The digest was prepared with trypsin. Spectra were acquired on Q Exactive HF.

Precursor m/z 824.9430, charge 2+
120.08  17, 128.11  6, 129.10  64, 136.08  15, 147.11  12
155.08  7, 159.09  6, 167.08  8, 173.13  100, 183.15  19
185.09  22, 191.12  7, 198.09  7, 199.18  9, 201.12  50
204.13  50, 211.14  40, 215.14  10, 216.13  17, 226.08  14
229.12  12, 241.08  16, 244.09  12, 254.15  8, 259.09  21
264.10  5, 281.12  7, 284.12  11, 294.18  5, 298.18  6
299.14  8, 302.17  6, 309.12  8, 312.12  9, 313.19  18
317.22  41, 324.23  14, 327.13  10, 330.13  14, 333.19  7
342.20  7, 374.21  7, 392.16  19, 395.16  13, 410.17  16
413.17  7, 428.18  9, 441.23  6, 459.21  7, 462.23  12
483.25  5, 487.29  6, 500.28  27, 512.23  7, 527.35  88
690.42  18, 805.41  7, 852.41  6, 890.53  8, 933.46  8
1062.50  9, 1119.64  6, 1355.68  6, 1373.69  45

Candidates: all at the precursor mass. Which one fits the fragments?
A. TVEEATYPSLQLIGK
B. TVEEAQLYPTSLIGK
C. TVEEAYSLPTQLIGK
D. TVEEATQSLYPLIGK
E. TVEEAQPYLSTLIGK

TVEEATQSLYPLIGK, option D.

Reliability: 99%
Annotated peaks: 147.11 is y1 | 204.13 is y2 | 317.22 is y3 | 527.35 is y5 | 690.42 is y6 | 890.53 is y8 | 1119.64 is y10 | 201.12 is b2 | 459.21 is b4 | 129.10 is y1-H2O | 512.23 is b5-H2O | 173.13 is a2 | 302.17 is a3 | 312.12 is int EEA-H2O | 324.23 is int PLI | 330.13 is int EEA | 374.21 is int LYP | 487.29 is int LYPL | 136.08 is imm(Y)